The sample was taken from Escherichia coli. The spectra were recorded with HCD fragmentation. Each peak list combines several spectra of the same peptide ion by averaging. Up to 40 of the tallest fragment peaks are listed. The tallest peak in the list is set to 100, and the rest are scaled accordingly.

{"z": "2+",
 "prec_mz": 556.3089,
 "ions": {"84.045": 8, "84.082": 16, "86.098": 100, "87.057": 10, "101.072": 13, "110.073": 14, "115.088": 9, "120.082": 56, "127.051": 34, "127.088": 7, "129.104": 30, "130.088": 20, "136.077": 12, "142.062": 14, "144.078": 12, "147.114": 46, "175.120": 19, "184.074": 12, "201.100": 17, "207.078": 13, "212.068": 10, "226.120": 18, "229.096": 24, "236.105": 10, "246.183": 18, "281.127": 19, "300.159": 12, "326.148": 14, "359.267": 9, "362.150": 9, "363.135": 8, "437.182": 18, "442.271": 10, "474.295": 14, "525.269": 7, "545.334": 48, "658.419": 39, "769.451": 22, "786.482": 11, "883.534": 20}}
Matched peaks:
| m/z | ion |
|---|---|
| 84.05 | imm. Q-17 |
| 84.08 | imm. K-17 |
| 86.10 | imm. L/I |
| 87.06 | imm. N |
| 101.07 | imm. Q |
| 129.10 | y1-18 |
| 130.09 | y1-17 |
| 144.08 | a1 |
| 147.11 | y1 |
| 201.10 | a2 |
| 212.07 | b2-17 |
| 226.12 | internal PQ |
| 229.10 | b2 |
| 246.18 | y2 |
| 300.16 | internal LAD |
| 326.15 | b3 |
| 359.27 | y3 |
| 437.18 | b4-17 |
| 442.27 | y8^2+ |
| 474.30 | y4 |
| 525.27 | internal PQLAD |
| 545.33 | y5 |
| 658.42 | y6 |
| 769.45 | y7-17 |
| 786.48 | y7 |
| 883.53 | y8 |
ID: [Carbamidomethyl]-NGPQLADLVK
Estimated confidence: secure
Close rivals: none
Modifications: carbamidomethylation on the N-terminus
Formula: C48H82N14O16
Monoisotopic mass: 1110.6033 Da
Explained intensity: 70%
Backbone bonds with an ion: 8 of 9
Organism: Escherichia coli